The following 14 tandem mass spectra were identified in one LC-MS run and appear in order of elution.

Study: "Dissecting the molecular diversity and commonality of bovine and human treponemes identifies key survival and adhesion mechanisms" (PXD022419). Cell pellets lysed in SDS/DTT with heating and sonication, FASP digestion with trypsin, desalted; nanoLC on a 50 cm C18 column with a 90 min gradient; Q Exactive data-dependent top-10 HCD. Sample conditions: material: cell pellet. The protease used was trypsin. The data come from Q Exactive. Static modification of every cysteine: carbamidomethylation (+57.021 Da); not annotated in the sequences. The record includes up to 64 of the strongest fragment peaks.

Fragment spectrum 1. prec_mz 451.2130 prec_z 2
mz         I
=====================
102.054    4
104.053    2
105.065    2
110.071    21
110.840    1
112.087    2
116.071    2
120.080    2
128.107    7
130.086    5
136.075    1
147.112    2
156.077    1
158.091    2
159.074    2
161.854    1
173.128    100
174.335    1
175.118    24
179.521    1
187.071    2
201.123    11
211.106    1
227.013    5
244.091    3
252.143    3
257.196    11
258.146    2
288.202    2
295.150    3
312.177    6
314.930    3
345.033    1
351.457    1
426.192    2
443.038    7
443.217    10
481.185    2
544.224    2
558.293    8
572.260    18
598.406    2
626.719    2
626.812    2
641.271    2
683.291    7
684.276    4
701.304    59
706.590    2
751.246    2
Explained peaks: 175.12: y1; 312.18: y2; 443.22: y3; 572.26: y4; 701.30: y5; 201.12: b2; 158.09: y1-NH3; 295.15: y2-NH3; 426.19: y3-NH3; 683.29: y5-H2O; 684.28: y5-NH3; 173.13: a2; 102.05: immonium E; 104.05: immonium M; 110.07: immonium H; 112.09: immonium R-NH3
Proposed sequence: SIEEMHR - high, 99%
Error: -1.0 ppm
Precursor neutral mass: 900.411 Da
Residues the ladder does not order: S1-I2

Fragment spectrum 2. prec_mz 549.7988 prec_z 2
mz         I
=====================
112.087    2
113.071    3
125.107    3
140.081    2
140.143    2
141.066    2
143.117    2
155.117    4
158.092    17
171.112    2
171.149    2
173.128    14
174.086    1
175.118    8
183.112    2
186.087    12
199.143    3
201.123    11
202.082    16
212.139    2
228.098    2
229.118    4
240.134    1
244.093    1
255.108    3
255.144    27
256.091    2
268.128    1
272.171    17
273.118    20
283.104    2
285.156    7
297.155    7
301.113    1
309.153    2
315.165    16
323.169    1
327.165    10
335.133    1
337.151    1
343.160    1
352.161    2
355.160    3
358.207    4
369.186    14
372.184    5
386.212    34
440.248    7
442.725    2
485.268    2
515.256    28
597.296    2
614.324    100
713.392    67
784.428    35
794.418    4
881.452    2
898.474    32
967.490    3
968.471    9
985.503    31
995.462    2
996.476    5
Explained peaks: 175.12: y1; 272.17: y2; 386.21: y3; 515.26: y4; 614.32: y5; 784.43: y7; 898.47: y8; 985.50: y9; 201.12: b2; 315.17: b3; 485.27: b5; 158.09: y1-NH3; 255.14: y2-NH3; 369.19: y3-NH3; 597.30: y5-NH3; 881.45: y8-NH3; 967.49: y9-H2O; 968.47: y9-NH3; 183.11: b2-H2O; 297.16: b3-H2O; 173.13: a2; 143.12: internal-AV-CO; 171.11: internal-AV; 171.15: internal-VV-CO; 174.09: internal-SN-CO; 186.09: internal-NA; 199.14: internal-VV; 202.08: internal-SN; 229.12: internal-VE; 244.09: internal-EN; 255.11: internal-SNA-H2O; 273.12: internal-SNA; 285.16: internal-NAV; 343.16: internal-VEN; 372.18: internal-SNAV; 112.09: immonium R-NH3
Proposed sequence: LSNAVVENPR - high, 99%
Error: +0.1 ppm
Precursor neutral mass: 1097.583 Da
Residues the ladder does not order: A4-V5

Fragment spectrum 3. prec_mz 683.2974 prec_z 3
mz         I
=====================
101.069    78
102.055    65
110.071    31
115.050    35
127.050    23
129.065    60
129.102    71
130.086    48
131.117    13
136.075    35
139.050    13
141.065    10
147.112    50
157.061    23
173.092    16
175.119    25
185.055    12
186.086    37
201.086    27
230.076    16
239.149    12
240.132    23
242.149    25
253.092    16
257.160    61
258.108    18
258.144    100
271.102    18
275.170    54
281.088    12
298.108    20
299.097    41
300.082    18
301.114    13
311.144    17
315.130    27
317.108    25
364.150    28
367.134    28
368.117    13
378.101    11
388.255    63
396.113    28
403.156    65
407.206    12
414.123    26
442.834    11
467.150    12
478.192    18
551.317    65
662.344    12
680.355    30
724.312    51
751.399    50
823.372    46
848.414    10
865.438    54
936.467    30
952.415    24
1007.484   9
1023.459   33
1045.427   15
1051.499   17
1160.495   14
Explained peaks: 175.12: y1; 407.21: y3; 724.31: y6; 823.37: y7; 952.42: y8; 1023.46: y9; 129.07: b2; 258.11: b3; 102.06: immonium E; 110.07: immonium H
Proposed sequence: GAEADSDKNHAEVGMEMTR - fairly high, 90%
Error: -1.5 ppm
Precursor neutral mass: 2046.870 Da
Residues the ladder does not order: G1-A2, A4-H10, G14-E16, M17-T18
Looks chimeric with: GGSNDANAEYLQK/2 at m/z 683.81, with 115.05: b2; 147.11: y1; 275.17: y2; 388.26: y3; 551.32: y4; 680.36: y5; 751.40: y6; 865.44: y7; 1051.50: y9

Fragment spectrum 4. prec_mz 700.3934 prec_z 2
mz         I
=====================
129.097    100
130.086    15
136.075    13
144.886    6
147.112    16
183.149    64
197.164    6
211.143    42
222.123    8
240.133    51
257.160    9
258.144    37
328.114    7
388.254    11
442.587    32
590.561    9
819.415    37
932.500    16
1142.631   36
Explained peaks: 147.11: y1; 388.25: y3; 819.42: y7; 932.50: y8; 1142.63: y10; 258.14: b2; 130.09: y1-NH3; 257.16: y2-H2O; 240.13: b2-H2O; 183.15: internal-PL-CO; 211.14: internal-PL
Proposed sequence: KEPLLSNTELQK - fairly high, 90%
Error: +0.3 ppm
Precursor neutral mass: 1398.772 Da
Residues the ladder does not order: K1-E2, P3-L4, S6-E9, L10-Q11

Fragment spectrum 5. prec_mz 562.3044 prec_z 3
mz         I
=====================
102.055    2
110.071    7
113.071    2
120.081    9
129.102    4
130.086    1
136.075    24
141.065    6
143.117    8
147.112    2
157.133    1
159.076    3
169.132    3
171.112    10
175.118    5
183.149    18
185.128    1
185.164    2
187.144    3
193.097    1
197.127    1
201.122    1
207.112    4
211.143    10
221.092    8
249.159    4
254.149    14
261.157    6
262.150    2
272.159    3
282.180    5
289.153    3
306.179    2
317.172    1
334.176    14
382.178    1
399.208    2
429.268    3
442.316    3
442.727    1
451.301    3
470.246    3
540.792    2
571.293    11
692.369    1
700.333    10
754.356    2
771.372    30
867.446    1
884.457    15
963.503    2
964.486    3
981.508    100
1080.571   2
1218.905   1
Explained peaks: 175.12: y1; 262.15: y2; 399.21: y3; 470.25: y4; 571.29: y5; 700.33: y6; 771.37: y7; 884.46: y8; 442.73: y8²⁺; 981.51: y9; 1080.57: y10; 540.79: y10²⁺; 159.08: b2; 272.16: b3; 382.18: y3-NH3; 963.50: y9-H2O; 964.49: y9-NH3; 141.07: b2-H2O; 254.15: b3-H2O; 143.12: internal-GI-CO; 157.13: internal-LA-CO; 169.13: internal-VP-CO; 171.11: internal-GI; 183.15: internal-PL-CO; 185.13: internal-LA; 193.10: internal-YG-CO; 197.13: internal-VP; 211.14: internal-PL; 221.09: internal-YG; 282.18: internal-PLA; 334.18: internal-IYG; 102.06: immonium E; 110.07: immonium H; 136.08: immonium Y
Proposed sequence: GTIYGIVPLAETAHSR - high, 99%
Error: -1.8 ppm
Precursor neutral mass: 1683.891 Da
Residues the ladder does not order: G1-T2, Y4-I6

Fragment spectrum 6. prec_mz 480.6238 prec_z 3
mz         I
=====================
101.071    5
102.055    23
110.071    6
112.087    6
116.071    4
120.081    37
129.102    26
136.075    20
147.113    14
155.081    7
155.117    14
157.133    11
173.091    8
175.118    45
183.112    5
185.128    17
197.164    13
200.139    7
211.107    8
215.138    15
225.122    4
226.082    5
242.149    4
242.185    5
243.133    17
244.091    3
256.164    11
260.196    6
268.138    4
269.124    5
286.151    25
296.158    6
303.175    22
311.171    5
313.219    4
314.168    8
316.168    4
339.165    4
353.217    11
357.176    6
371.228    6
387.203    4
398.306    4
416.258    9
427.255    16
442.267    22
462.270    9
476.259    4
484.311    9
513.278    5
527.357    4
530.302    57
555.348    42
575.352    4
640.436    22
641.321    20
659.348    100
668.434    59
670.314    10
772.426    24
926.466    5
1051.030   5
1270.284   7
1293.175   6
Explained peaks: 175.12: y1; 303.18: y2; 416.26: y3; 530.30: y4; 659.35: y5; 772.43: y6; 242.19: b2; 371.23: b3; 484.31: b4; 555.35: b5; 668.43: b6; 286.15: y2-NH3; 513.28: y4-NH3; 353.22: b3-H2O; 527.36: a5; 640.44: a6; 157.13: internal-IA-CO; 185.13: internal-IA; 215.14: internal-LE-CO; 225.12: internal-LE-H2O; 226.08: internal-EN-H2O; 242.15: internal-IQ; 243.13: internal-LE; 244.09: internal-EN; 296.16: internal-EIA-H2O; 314.17: internal-EIA; 339.17: internal-IEN-H2O; 357.18: internal-IEN; 427.26: internal-LEIA; 101.07: immonium Q; 102.06: immonium E; 112.09: immonium R-NH3
Proposed sequence: KLEIALIENIQR - high, 99%
Error: -0.8 ppm
Precursor neutral mass: 1438.850 Da
Residues the ladder does not order: K1-L2

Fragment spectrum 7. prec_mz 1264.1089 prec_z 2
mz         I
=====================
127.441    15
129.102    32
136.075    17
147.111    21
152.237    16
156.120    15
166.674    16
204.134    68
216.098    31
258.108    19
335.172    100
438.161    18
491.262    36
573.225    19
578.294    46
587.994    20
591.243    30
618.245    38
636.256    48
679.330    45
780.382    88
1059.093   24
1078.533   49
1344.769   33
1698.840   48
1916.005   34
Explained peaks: 147.11: y1; 204.13: y2; 335.17: y3; 491.26: y5; 578.29: y6; 679.33: y7; 780.38: y8; 1078.53: y21²⁺; 258.11: b3; 636.26: b6; 129.10: y1-H2O; 618.25: b6-H2O; 216.10: internal-NT; 136.08: immonium Y
Proposed sequence: AGENTYIQSNNSGIANITTSGVMGK - fairly high, 90%
Error: +0.5 ppm
Precursor neutral mass: 2526.203 Da
Residues the ladder does not order: A1-E3, T5-Y6, I7-I17, G21-V22

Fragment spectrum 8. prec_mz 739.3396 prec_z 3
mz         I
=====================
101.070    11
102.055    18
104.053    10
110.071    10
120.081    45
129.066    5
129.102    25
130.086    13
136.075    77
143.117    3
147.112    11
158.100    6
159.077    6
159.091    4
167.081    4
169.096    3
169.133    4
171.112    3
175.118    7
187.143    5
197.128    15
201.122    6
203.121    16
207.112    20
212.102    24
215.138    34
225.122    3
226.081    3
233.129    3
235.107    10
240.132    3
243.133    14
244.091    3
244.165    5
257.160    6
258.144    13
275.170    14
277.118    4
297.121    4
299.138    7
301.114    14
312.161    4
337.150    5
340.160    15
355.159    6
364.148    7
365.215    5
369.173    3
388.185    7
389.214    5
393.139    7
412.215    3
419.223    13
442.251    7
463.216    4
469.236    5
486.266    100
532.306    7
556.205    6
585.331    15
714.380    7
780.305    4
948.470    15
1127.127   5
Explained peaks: 147.11: y1; 275.17: y2; 389.21: y3; 486.27: y4; 585.33: y5; 714.38: y6; 948.47: y8; 243.13: b2; 129.10: y1-H2O; 130.09: y1-NH3; 257.16: y2-H2O; 258.14: y2-NH3; 469.24: y4-NH3; 225.12: b2-H2O; 388.19: b3-H2O; 102.06: a1; 215.14: a2; 129.07: internal-AG; 169.13: internal-VP-CO; 197.13: internal-VP; 207.11: internal-SF-CO; 212.10: internal-PN; 226.08: internal-NE-H2O; 235.11: internal-SF; 244.09: internal-NE; 277.12: internal-FE; 301.11: internal-NDA; 340.16: internal-PNQ; 364.15: internal-SFE; 393.14: internal-YND; 463.22: internal-EVSF; 556.21: internal-YYND; 101.07: immonium Q; 120.08: immonium F; 136.08: immonium Y
Proposed sequence: ELYYNDAGNEVSFEVPNQK - fairly high, 90%
Error: -4.5 ppm
Precursor neutral mass: 2214.997 Da
Residues the ladder does not order: E1-L2, Y3-V11, S12-F13

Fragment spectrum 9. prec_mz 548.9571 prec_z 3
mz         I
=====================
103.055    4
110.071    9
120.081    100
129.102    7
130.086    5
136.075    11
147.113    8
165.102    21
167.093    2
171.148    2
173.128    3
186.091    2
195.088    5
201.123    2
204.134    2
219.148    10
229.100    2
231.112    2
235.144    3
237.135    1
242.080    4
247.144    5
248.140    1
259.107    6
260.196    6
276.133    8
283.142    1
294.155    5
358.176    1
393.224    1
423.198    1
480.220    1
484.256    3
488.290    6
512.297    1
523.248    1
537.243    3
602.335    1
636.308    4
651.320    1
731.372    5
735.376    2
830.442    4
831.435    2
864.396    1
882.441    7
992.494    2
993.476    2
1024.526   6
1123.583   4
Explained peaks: 147.11: y1; 260.20: y2; 488.29: y4; 602.34: y5; 731.37: y6; 830.44: y7; 484.26: y8²⁺; 1024.53: y9; 1123.58: y10; 276.13: b2; 423.20: b3; 129.10: y1-H2O; 130.09: y1-NH3; 259.11: b2-NH3; 248.14: a2; 167.09: internal-GH-CO; 195.09: internal-GH; 219.15: internal-FV-CO; 229.10: internal-PM; 237.14: internal-HV; 247.14: internal-FV; 294.16: internal-VGH; 393.22: internal-VVGH; 480.22: internal-HVEN; 110.07: immonium H; 120.08: immonium F
Proposed sequence: FQFVVGHVENPMLK - high, 99%
Error: +0.1 ppm
Precursor neutral mass: 1643.849 Da
Residues the ladder does not order: F1-Q2, P11-M12

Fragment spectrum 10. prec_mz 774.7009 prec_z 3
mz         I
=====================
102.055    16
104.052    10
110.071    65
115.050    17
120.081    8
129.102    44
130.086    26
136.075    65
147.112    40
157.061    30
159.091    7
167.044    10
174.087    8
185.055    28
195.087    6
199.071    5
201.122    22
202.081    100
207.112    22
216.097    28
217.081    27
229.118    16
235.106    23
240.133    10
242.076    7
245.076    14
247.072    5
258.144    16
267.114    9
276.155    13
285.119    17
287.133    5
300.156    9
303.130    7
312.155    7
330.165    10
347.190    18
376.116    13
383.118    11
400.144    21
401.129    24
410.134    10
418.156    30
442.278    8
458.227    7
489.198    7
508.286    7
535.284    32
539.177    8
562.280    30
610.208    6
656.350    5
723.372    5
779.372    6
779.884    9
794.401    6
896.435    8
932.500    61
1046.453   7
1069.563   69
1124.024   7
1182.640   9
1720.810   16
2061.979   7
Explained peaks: 147.11: y1; 276.16: y2; 347.19: y3; 562.28: y5; 932.50: y9; 1069.56: y10; 535.28: y10²⁺; 1182.64: y11; 656.35: y12²⁺; 779.37: y14²⁺; 1720.81: y15; 896.44: y16²⁺; 202.08: b2; 303.13: b3; 418.16: b4; 129.10: y1-H2O; 130.09: y1-NH3; 258.14: y2-H2O; 330.17: y3-NH3; 458.23: y4-NH3; 185.06: b2-NH3; 285.12: b3-H2O; 400.14: b4-H2O; 401.13: b4-NH3; 174.09: a2; 195.09: internal-HG; 199.07: internal-TD-H2O; 201.12: internal-SL; 207.11: internal-AY-CO; 216.10: internal-NT; 217.08: internal-TD; 229.12: internal-DI; 235.11: internal-AY; 245.08: internal-DE; 247.07: internal-MD; 287.13: internal-SQA; 300.16: internal-DIA; 376.12: internal-MDE; 410.13: internal-YMD; 489.20: internal-MDEI; 539.18: internal-YMDE; 102.06: immonium E; 104.05: immonium M; 110.07: immonium H; 136.08: immonium Y
Proposed sequence: SNTDIAYMDEIHGSLISQAEK - high, 99%
Error: -1.6 ppm
Precursor neutral mass: 2321.081 Da
Residues the ladder does not order: S1-N2, M8-D9, G13-I16, S17-Q18

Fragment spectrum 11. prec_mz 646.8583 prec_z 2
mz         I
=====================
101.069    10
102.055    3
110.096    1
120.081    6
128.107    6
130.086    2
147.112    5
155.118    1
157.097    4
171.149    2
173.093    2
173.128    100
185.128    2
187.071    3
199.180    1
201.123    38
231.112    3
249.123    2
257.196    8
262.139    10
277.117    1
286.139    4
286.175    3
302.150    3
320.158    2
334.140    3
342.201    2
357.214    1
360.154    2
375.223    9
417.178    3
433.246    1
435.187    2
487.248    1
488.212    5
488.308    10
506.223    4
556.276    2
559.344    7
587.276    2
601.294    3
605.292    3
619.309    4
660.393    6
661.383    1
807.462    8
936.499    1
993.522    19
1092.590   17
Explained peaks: 147.11: y1; 993.52: y8; 1092.59: y9; 201.12: b2; 130.09: y1-NH3; 173.13: a2
Proposed sequence: TVVYIDDVLQK - fairly high, 90%
Error: -0.2 ppm
Precursor neutral mass: 1291.702 Da
Residues the ladder does not order: T1-V2, Y4-Q10

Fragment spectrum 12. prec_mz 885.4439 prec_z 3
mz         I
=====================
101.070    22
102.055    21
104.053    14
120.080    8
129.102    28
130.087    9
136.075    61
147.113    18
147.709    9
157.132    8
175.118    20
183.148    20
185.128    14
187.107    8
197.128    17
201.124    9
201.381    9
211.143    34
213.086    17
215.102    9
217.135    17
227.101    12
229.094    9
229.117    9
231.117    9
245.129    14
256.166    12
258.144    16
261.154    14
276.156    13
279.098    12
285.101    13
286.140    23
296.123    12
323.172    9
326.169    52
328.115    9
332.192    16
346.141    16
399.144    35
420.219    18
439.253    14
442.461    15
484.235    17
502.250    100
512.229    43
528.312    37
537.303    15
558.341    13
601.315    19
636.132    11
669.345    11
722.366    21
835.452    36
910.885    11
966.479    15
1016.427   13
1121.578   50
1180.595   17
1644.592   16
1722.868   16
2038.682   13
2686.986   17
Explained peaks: 147.11: y1; 276.16: y2; 502.25: y4; 601.32: y5; 285.10: b2; 399.14: b3; 512.23: b4; 722.37: b6; 835.45: b7; 966.48: b8; 1180.60: b10; 129.10: y1-H2O; 130.09: y1-NH3; 258.14: y2-H2O; 484.24: y4-H2O; 326.17: internal-DIP; 346.14: internal-MVD; 102.06: immonium E; 104.05: immonium M; 120.08: immonium F
Proposed sequence: M[Oxidation]HNIPLIMVDIPFSNTVDVPEEK - high, 99%
Error: -1.2 ppm
Precursor neutral mass: 2653.310 Da
Residues the ladder does not order: M1-H2, P5-L6, V9-D10, I11-D18, P20-E21

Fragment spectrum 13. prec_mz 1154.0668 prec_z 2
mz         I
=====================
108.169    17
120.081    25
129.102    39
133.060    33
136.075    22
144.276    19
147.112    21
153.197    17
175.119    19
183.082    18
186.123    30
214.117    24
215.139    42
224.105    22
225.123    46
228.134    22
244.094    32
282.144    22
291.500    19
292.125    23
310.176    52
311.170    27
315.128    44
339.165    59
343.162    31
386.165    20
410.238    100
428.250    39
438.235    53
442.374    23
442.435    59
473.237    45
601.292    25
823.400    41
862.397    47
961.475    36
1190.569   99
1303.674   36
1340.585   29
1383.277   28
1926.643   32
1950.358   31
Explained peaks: 147.11: y1; 310.18: y2; 473.24: y3; 601.29: y4; 862.40: y6; 961.48: y7; 1190.57: y9; 1303.67: y10; 129.10: y1-H2O; 225.12: b2-H2O; 282.14: b3-H2O; 339.17: b4-H2O; 438.24: b5-H2O; 823.40: b9-H2O; 215.14: a2; 214.12: internal-GGV; 228.13: internal-QV; 244.09: internal-DQ; 315.13: internal-ADQ; 343.16: internal-GVAD; 386.17: internal-ADQA; 120.08: immonium F; 136.08: immonium Y
Proposed sequence: ELGGVADQAYITQVFNQYYK - fairly high, 90%
Error: -1.2 ppm
Precursor neutral mass: 2306.119 Da
Residues the ladder does not order: E1-Y10, T12-Q13, F15-N16

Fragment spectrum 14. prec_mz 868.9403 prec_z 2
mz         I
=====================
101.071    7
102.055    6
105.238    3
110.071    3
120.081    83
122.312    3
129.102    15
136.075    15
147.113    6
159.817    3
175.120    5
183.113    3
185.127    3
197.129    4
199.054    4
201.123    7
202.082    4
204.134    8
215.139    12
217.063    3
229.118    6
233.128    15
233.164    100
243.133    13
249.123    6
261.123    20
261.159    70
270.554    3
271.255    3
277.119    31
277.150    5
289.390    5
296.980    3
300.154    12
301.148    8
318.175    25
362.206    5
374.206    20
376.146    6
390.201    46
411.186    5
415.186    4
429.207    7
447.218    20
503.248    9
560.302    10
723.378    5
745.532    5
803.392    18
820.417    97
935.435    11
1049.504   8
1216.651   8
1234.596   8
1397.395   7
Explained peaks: 147.11: y1; 204.13: y2; 318.18: y3; 447.22: y4; 560.30: y5; 820.42: y7; 935.44: y8; 1234.60: y11; 261.16: b2; 390.20: b3; 129.10: y1-H2O; 301.15: y3-NH3; 429.21: y4-H2O; 803.39: y7-NH3; 233.16: a2; 362.21: a3; 185.13: internal-LA; 201.12: internal-DL-CO; 215.14: internal-EL-CO; 229.12: internal-DL; 233.13: internal-PY-CO; 243.13: internal-EL; 249.12: internal-FE-CO; 261.12: internal-PY; 277.12: internal-FE; 300.15: internal-LAD; 374.21: internal-PYL; 376.15: internal-DPY; 503.25: internal-PYLE; 102.06: immonium E; 120.08: immonium F; 136.08: immonium Y
Proposed sequence: LFELADLDPYLENGK - high, 99%
Error: -0.5 ppm
Precursor neutral mass: 1735.866 Da
Residues the ladder does not order: L1-F2, A5-L7, P9-Y10